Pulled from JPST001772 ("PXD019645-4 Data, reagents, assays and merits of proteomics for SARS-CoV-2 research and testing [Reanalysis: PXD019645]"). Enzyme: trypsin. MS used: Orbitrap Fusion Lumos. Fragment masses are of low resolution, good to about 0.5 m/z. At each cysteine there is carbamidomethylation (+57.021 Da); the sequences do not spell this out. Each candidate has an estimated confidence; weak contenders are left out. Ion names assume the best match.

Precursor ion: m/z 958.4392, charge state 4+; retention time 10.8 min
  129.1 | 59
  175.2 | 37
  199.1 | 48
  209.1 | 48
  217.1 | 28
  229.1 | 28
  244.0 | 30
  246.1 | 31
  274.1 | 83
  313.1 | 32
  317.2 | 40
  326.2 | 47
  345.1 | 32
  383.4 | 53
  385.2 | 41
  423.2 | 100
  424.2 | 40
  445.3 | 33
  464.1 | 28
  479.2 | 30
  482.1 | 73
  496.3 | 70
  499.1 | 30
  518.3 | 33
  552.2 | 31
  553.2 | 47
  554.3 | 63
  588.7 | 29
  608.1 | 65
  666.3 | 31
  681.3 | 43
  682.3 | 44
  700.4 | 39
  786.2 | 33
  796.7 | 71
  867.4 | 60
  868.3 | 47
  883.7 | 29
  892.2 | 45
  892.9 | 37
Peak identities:
- y1 +R, 175.2
- y2 +A, 246.1
- y3 +H, 383.4
- y4 +L, 496.3
- y5 +W, 682.3
- y7 +AN, 867.4
- b3 +QPS, 313.1
- b5 +EG, 499.1
- y2-NH3, 229.1
Proposed peptides:
- QPSEGAFSENNAENESGGDKPPIDPNNPAANWLHAR (confidence 0.90)
Modified residues: none
Molecular formula: C162H240N50O59
Calculated mass: 3829.7317 Da
Residues the ladder does not order: Q1-S3, E4-G5, A6-A29, A30-N31